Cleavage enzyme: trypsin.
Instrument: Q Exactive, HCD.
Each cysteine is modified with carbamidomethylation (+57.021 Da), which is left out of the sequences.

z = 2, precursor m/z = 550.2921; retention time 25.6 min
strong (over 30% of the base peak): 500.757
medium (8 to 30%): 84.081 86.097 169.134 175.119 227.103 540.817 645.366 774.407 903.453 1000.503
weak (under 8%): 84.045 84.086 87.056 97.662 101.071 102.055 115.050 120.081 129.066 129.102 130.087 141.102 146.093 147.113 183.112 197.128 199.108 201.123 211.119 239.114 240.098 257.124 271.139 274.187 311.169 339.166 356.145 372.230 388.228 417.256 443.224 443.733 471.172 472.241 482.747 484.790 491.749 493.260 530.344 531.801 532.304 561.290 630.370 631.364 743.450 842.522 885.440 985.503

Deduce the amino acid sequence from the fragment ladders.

The 2+ precursor ion, m/z 550.2921, has neutral mass 1098.570 Da.

In the y series, reading runs from the C-terminus and begins at water plus a proton (19.018):
y1 175.119: +156.101 = R
y? 417.256: +242.137 = perhaps E + L/I, or K + N (order unknown)
y? 530.344: +113.088 = L/I
y? 645.366: +115.022 = D
y? 774.407: +129.041 = E
y? 903.453: +129.046 = E
y? 1000.503: +97.050 = P
Beyond the last y ion, up to the whole peptide (MH+): 99.07 = V

Together the steps give VPEEDL[242.137]R, with each open stretch written as its mass. L is written for L/I.

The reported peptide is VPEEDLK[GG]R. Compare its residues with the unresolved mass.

242.137 Da is K[GG], whose residues add up to 242.138.
Its calculated mass is 1098.567 Da, and the precursor gives 1098.570.

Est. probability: 0.99
Identified fragments:
- imm(E-H2O), 84.045
- imm(L/I), 86.097
- imm(E), 102.055
- a2, 169.134
- y1, 175.119
- b2, 197.128
- int PE-CO, 199.108
- int PE, 227.103
- int PEE, 356.145
- y2, 417.256
- y6-H2O++, 443.224
- int PEED, 471.172
- y7-H2O++, 491.749
- y7++, 500.757
- y3, 530.344
- y4, 645.366
- y5, 774.407
- y6-H2O, 885.440
- y6, 903.453
- y7, 1000.503